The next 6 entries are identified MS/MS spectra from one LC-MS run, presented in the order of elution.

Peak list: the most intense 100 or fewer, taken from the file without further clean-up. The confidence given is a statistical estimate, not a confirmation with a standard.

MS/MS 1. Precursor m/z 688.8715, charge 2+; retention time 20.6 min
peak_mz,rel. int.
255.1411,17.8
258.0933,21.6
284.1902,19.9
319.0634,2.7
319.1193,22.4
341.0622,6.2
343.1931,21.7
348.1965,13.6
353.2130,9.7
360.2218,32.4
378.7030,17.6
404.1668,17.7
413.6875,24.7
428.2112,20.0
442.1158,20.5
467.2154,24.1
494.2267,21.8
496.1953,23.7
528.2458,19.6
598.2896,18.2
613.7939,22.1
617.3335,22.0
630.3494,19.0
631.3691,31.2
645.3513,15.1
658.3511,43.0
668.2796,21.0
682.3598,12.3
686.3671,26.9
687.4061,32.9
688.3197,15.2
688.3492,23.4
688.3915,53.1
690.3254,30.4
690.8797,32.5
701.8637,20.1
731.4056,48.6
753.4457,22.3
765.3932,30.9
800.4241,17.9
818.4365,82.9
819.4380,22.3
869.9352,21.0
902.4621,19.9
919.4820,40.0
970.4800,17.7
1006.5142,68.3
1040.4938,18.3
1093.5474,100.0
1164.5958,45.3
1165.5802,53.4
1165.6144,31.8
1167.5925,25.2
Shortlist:
1) VLASSTSTAAQNVK (confidence 99%)
Modified residues: none | Observed mass: 1375.728 Da
Peak labels:
343.19 y3-NH3
353.21 b4-H2O
360.22 y3
630.35 y6
731.41 y7
800.42 b9-H2O
818.44 b9
819.44 b9 isotope
902.46 y9-NH3
919.48 y9
1006.51 y10
1093.55 y11
1164.60 y12

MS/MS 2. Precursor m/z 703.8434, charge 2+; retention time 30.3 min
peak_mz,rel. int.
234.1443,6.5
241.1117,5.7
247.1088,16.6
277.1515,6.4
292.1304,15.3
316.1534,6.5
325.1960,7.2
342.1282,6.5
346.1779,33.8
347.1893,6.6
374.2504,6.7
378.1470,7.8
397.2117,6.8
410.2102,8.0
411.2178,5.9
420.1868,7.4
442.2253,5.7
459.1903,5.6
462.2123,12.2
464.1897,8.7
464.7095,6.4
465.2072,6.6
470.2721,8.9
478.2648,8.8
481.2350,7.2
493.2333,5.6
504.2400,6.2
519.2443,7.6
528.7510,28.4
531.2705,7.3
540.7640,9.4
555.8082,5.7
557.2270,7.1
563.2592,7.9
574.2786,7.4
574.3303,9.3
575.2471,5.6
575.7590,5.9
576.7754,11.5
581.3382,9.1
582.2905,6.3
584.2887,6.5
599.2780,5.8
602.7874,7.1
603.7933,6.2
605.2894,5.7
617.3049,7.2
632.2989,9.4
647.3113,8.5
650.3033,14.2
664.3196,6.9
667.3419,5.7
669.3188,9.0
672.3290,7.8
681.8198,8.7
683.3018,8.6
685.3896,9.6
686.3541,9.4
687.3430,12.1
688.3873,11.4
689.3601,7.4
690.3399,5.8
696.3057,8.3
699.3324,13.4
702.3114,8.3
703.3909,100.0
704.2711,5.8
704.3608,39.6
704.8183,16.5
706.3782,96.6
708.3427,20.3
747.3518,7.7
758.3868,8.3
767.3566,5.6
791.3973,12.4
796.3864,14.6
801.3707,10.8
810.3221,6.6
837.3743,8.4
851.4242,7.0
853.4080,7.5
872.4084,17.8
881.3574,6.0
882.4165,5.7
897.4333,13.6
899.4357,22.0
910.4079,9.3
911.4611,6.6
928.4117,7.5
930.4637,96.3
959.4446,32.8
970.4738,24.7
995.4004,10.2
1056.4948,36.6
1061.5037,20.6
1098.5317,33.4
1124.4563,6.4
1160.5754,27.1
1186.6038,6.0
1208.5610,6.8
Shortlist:
1) VM(+15.99)VMPSGDQGTIR (confidence 99%)
Modified residues: oxidation on M2 | Observed mass: 1405.672 Da
Peak labels:
247.11 b2
346.18 b3
574.28 b5
574.33 y5
672.33 y6-NH3
689.36 y6
930.46 y9
1061.50 y10
1160.58 y11

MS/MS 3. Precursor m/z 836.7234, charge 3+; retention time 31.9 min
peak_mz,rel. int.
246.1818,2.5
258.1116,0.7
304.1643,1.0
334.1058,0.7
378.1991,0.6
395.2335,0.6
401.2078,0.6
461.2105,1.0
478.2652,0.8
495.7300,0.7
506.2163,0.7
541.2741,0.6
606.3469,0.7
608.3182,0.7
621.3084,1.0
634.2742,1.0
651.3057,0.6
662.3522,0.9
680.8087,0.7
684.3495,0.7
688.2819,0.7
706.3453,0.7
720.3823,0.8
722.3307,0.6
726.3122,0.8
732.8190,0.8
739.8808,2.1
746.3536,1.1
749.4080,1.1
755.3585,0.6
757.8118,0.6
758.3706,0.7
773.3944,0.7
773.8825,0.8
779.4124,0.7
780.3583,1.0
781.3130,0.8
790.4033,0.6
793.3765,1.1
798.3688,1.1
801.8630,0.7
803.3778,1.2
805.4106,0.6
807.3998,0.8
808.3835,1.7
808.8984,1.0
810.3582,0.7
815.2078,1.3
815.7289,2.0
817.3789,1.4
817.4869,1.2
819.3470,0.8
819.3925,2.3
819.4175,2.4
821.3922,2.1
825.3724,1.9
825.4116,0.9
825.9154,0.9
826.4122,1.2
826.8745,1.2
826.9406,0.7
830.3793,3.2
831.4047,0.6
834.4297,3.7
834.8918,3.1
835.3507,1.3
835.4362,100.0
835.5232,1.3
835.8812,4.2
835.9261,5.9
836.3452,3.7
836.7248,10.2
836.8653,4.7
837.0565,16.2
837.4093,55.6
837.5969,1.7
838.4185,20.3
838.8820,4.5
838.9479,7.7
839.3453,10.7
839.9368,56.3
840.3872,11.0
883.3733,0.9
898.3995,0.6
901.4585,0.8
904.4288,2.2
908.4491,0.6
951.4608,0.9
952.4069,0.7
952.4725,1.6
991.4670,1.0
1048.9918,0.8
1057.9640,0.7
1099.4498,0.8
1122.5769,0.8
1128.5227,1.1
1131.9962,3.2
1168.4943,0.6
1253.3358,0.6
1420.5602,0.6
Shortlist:
1) KGESM(+15.99)LNDVNYLHSPETSEDVK (confidence 90%)
Modified residues: oxidation on M5 | Observed mass: 2507.148 Da
Peak labels:
246.18 y2
495.73 b9++
621.31 y11++
634.27 b11++
836.72 prec+++
837.06 prec+++ isotope
904.43 y8
991.47 y9
1128.52 y10
1132.00 b20++

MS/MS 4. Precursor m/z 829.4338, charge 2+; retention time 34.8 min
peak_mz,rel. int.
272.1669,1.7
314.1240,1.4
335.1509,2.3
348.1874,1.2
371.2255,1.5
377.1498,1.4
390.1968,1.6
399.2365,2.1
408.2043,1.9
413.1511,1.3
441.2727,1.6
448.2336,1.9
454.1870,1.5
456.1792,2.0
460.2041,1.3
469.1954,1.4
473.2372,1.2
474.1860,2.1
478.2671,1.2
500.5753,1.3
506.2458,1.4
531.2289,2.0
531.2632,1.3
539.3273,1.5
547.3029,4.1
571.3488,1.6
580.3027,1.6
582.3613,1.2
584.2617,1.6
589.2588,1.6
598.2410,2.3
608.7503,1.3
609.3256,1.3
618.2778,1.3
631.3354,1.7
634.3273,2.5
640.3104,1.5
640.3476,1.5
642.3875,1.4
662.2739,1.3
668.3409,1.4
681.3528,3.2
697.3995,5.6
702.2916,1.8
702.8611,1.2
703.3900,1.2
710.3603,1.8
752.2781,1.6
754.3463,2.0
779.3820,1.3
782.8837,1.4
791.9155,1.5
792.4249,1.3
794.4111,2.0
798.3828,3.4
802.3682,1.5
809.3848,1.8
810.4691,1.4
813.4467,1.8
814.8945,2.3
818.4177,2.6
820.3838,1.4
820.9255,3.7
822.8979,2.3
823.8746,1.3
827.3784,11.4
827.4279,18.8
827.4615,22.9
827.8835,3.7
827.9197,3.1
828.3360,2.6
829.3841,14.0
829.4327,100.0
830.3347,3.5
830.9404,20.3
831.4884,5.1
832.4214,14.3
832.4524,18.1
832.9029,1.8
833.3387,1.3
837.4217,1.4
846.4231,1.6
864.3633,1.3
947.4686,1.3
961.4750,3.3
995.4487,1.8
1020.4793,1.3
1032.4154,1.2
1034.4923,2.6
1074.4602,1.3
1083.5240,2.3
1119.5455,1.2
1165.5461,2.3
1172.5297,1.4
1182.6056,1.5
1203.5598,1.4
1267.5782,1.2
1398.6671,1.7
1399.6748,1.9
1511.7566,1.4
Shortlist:
1) RLEGLQPC(+57.02)EVSELK (confidence 90%)
Modified residues: carbamidomethylation on C8 | Observed mass: 1656.853 Da
Peak labels:
371.23 y3-H2O
399.24 b3
697.40 b6
820.93 prec-NH3++
829.43 prec++
961.48 y8
1083.52 b9
1165.55 b10-NH3
1182.61 b10
1398.67 b12
1399.67 b12 isotope
1511.76 b13
Looks chimeric with: TSSDTMSEDGVVIC(+57.02)R (2+), giving y2 335.15, y3 448.23, y4 547.30, y6 703.39, y7 818.42, y8 947.47, y9 1034.49

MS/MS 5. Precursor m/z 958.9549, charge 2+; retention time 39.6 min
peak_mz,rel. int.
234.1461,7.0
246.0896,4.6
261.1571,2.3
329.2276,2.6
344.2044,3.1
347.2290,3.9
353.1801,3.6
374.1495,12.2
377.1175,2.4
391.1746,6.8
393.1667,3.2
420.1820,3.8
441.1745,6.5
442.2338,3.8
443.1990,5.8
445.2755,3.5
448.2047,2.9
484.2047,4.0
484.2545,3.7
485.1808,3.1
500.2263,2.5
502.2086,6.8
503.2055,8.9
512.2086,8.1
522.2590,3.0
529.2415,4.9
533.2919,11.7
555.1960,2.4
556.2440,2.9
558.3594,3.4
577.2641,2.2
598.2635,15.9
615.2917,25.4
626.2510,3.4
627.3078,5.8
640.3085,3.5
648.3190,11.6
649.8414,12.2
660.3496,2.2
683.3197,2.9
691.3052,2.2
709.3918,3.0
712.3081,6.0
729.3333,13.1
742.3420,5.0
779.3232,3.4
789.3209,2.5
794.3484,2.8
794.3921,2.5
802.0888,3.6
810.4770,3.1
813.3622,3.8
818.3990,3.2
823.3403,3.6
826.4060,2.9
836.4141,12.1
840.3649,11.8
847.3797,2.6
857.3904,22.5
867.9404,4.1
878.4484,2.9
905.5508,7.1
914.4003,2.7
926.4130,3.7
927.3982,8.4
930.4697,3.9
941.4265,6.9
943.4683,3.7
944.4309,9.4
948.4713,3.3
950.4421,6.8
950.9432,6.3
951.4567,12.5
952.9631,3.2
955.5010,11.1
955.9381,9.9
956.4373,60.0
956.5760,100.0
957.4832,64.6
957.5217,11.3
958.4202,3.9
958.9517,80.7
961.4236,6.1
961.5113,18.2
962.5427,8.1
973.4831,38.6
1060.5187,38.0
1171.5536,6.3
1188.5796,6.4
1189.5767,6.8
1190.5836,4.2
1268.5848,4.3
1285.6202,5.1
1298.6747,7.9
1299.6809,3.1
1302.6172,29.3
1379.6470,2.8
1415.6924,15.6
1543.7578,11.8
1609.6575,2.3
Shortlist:
1) NMQQLNQSPDIDGELSK (confidence 99%)
Modified residues: none | Observed mass: 1915.895 Da
Peak labels:
234.15 y2
246.09 b2
347.23 y3
374.15 b3
484.25 int QQLN
485.18 b4-NH3
502.21 b4
533.29 y5
598.26 b5-NH3
615.29 b5
648.32 y6
712.31 b6-NH3
729.33 b6
836.41 y15++
840.36 b7-NH3
857.39 b7
926.41 b8-H2O
927.40 b8-NH3
944.43 b8
950.44 prec-NH3++
950.94 prec-NH3++ isotope
958.95 prec++
973.48 y9
1060.52 y10
1171.55 y11-NH3
1188.58 y11
1189.58 y11 isotope
1190.58 y11 2nd isotope
1302.62 y12
1415.69 y13
1543.76 y14

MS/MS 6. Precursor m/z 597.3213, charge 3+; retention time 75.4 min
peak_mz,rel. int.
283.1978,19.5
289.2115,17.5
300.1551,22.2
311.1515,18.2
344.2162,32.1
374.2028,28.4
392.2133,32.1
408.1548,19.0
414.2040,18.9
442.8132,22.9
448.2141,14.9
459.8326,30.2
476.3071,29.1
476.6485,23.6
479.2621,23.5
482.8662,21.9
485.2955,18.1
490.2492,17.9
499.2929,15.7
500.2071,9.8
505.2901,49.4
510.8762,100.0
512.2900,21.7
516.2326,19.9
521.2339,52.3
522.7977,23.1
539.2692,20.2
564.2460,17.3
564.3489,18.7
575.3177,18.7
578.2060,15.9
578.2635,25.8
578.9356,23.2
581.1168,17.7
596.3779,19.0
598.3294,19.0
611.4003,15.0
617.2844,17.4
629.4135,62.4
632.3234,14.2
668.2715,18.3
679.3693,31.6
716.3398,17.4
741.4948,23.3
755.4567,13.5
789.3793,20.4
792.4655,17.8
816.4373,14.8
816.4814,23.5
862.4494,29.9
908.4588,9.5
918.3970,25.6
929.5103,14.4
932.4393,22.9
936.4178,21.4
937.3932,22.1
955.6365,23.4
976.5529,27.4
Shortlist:
1) GLETDVTVLDEILSSAK (confidence 90%)
Modified residues: none | Observed mass: 1788.942 Da
Peak labels:
300.16 b3
374.20 y4-H2O
392.21 y4
479.26 y9-H2O++
505.29 y5
516.23 b5
716.34 b7
862.45 y8

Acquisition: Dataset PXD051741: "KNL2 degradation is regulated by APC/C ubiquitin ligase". Sample source (organism): Arabidopsis thaliana. Conditions of this sample: extract: IgG bead affinity purification, in-gel tryptic digest. Cleavage enzyme: trypsin. The mass spectrometer was maXis.